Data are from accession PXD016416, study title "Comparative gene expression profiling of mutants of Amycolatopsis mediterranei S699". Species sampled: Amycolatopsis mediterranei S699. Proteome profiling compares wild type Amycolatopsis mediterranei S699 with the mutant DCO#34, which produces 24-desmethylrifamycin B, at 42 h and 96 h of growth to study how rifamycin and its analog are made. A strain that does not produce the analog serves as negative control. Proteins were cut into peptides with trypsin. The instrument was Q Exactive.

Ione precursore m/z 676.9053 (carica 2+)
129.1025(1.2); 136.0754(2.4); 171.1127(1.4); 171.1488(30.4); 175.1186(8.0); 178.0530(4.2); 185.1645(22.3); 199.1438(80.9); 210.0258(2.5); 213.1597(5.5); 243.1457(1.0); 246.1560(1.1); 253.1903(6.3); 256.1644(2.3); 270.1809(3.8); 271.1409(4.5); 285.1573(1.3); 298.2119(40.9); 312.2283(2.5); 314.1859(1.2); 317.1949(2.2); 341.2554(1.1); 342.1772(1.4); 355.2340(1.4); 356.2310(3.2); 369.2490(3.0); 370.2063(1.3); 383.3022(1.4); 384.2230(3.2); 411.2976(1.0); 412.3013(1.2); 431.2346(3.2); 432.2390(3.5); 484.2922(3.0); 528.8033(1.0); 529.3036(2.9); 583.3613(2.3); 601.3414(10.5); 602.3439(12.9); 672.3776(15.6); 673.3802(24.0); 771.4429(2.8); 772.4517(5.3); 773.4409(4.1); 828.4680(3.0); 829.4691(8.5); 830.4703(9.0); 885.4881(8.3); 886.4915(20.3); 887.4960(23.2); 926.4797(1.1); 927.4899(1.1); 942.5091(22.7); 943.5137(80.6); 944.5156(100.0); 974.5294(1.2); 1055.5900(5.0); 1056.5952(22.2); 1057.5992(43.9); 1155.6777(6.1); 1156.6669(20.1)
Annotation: 171.15: a2; 175.12: y1; 199.14: b2; 246.16: y2; 270.18: internal-VIG; 271.14: internal-GGGV; 285.16: internal-GLN; 298.21: b3; 312.23: internal-VVI; 317.19: y3; 369.25: internal-VVIG; 370.21: internal-LNAA; 383.30: a4; 411.30: b4; 431.23: y4; 601.34: y6; 672.38: y7; 771.44: y8; 828.47: y9; 885.49: y10; 942.51: y11; 1055.59: y12
Best match: VVVIGGGVAGLNAAR [99%]
Elemental formula: C59H105N19O17
Precursor mass error: +1.8 ppm
Cleavages seen: 12 of 14
Neutral mass: 1351.796 Da